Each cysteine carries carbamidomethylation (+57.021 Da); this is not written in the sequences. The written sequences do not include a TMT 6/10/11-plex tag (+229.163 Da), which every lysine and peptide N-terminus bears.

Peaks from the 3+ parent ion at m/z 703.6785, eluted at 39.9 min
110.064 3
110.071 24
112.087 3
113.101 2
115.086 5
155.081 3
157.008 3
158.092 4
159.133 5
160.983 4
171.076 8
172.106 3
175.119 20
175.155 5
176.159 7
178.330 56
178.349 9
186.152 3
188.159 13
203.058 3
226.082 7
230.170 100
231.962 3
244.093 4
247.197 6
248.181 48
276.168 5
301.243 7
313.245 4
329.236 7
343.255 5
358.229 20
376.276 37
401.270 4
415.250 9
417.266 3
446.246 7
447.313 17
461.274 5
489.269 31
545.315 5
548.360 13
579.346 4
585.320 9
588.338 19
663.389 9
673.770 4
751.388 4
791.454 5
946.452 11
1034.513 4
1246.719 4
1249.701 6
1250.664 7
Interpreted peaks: y1+ = 376.276, y2+ = 447.313, y3+ = 548.360, y4+ = 663.389, b1+ = 358.229, b2+ = 489.269, b3+ = 588.338, b6+ = 946.452, a2+ = 461.274, cleaved tag = 230.170
Likeliest peptide: QMVNEDEENQDTAK
Confidence: high
Runners-up: none
Mods: only the fixed ones | Precursor error: +1.9 ppm | Matched intensity: 42% | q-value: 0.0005 | Observed mass: 2108.014 Da | Residues whose order the peaks leave open: N4-D6, E7-Q10

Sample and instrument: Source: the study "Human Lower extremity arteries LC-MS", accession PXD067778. The sample under study is from Homo sapiens. Conditions of this sample: material: lower extremity artery. enzyme=trypsin. Peptides were fragmented with HCD and the spectra were recorded on TripleTOF 5600.